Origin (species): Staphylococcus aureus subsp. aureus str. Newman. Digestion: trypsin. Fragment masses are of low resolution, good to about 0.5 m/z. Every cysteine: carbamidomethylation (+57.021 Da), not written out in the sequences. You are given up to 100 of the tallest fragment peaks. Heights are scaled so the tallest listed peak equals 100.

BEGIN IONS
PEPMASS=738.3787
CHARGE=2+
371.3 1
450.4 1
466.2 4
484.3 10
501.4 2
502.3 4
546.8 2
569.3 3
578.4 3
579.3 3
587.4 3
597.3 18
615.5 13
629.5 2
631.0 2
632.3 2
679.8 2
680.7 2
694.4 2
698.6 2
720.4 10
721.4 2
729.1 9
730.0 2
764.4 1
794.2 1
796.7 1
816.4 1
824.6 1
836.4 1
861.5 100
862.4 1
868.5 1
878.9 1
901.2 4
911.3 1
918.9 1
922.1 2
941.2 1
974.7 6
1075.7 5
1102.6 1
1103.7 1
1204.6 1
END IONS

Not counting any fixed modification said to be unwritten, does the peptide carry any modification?
No reportable modification.

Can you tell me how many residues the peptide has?
A total of 15 residues.

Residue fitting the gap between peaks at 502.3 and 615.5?
The difference is 113.2, which corresponds to leucine or isoleucine (L/I), residue mass 113.1.

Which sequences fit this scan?
ISAETIPGEGFAGAR [99%]

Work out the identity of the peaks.
484.3 b5-H2O, 502.3 b5, 578.4 y6, 587.4 a6, 597.3 b6-H2O, 615.5 b6, 629.5 y13-H2O++, 694.4 b7-H2O, 729.1 precursor-H2O++, 861.5 y9, 862.4 y9 isotope, 974.7 y10, 1075.7 y11, 1102.6 b11

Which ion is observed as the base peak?
The peak at m/z 861.5 is the ion y9, which here means the last 9 residues (PGEGFAGAR), charge 1+.

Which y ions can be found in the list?
y6, y9, y10 and y11.